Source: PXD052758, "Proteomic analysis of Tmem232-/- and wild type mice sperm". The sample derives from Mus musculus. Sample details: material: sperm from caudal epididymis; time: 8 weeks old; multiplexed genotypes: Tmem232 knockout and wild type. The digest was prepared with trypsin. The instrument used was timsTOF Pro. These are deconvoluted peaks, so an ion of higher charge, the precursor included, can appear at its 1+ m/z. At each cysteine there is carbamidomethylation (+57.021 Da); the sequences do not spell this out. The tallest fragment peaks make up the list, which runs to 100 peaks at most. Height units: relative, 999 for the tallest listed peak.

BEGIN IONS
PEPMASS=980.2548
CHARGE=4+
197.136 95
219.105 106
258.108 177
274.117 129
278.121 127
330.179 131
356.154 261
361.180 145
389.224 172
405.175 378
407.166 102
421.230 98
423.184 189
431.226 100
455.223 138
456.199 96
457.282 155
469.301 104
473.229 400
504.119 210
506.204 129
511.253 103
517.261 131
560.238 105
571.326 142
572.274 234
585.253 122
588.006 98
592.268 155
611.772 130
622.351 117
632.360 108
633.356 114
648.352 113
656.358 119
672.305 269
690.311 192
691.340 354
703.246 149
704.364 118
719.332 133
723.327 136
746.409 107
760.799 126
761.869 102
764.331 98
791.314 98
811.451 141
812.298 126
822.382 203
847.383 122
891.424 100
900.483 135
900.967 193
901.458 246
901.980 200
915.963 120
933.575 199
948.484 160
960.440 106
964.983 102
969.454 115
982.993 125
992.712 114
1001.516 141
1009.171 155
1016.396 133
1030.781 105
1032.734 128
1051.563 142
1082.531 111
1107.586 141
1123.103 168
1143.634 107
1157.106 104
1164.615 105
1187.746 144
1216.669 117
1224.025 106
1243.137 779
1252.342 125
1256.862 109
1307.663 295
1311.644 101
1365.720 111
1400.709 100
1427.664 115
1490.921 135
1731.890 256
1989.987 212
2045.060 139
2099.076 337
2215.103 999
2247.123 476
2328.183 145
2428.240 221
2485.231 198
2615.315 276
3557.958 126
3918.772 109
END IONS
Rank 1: FLQLSSELCLIEGTIDGLEPGLHGLHVHQYGDLTR (0.60)
Neutral mass: 3916.990 Da
Peaks accounted for:
| m/z | ion |
|---|---|
| 900.483 | y16^2 |
| 964.983 | y17^2 |
| 2099.076 | y19 |
| 2428.240 | y22 |
| 2485.231 | y23 |
| 1243.137 | y23^2 |
| 1307.663 | y24^2 |
| 389.224 | b3 |
| 1989.987 | b18 |
| 571.326 | b5-H2O |
| 901.458 | b8-NH3 |